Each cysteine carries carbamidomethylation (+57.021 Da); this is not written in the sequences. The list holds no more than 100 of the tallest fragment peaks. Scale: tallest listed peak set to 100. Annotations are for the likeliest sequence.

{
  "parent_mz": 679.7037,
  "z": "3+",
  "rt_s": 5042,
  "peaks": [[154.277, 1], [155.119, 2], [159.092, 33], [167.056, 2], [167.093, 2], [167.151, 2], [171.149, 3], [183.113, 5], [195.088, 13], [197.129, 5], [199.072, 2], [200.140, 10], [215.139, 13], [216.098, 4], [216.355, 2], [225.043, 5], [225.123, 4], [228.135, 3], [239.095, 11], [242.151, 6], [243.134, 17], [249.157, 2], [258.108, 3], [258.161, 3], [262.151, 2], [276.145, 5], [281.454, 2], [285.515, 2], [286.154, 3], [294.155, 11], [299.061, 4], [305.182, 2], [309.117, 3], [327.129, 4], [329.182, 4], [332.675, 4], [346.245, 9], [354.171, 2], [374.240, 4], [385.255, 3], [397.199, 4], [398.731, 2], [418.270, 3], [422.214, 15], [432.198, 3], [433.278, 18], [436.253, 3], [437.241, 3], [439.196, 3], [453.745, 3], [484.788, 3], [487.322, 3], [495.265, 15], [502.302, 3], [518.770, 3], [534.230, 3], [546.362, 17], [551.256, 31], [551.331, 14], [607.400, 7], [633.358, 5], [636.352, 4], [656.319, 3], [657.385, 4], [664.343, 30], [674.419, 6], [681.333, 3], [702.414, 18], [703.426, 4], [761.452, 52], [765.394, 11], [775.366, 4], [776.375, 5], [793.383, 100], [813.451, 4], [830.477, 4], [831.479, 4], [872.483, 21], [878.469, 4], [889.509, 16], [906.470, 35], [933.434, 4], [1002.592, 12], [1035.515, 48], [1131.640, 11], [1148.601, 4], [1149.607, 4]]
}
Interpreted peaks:
* 346.245 = y3 +KKA
* 433.278 = y4 +S
* 546.362 = y5 +L
* 674.419 = y6 +Q
* 761.452 = y7 +S
* 889.509 = y8 +Q
* 1002.592 = y9 +L
* 1131.640 = y10 +E
* 872.483 = y15^2+
* 195.088 = b2 +HG
* 294.155 = b3 +V
* 422.214 = b4 +Q
* 551.256 = b5 +E
* 664.343 = b6 +L
* 332.675 = b6^2+
* 793.383 = b7 +E
* 397.199 = b7^2+
* 906.470 = b8 +I
* 453.745 = b8^2+
* 1035.515 = b9 +E
* 1148.601 = b10 +L
* 200.140 = y2-H2O
* 657.385 = y6-NH3
* 436.253 = y8-H2O^2+
* 276.145 = b3-H2O
* 534.230 = b5-NH3
* 775.366 = b7-H2O
* 167.093 = a2
* 636.352 = a6
* 765.394 = a7
* 878.469 = a8
* 215.139 = internal EL-CO
* 216.098 = internal QS
* 225.123 = internal EL-H2O
* 228.135 = internal VQ
* 242.151 = internal LQ
* 243.134 = internal EL
* 258.108 = internal QE
* 329.182 = internal LQS
* 1149.607 = b10 isotope
Best hit: HGVQELEIELQSQLSKKA
Est. probability: 99%
Mods: none
Elemental formula: C88H149N25O30
Explained intensity: 72%
Backbone bonds with an ion: 14 of 17
Source protein: Keratin, type I cytoskeletal 9 (KRT9, P35527)
Taxon: Homo sapiens
Residues whose order the peaks leave open: H1-G2, K16-A18

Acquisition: The sample comes from Homo sapiens. Sample details: strain: Huh-7; material: exosomes; method: SILAC, Q Exactive. The peptide ions were fragmented by HCD.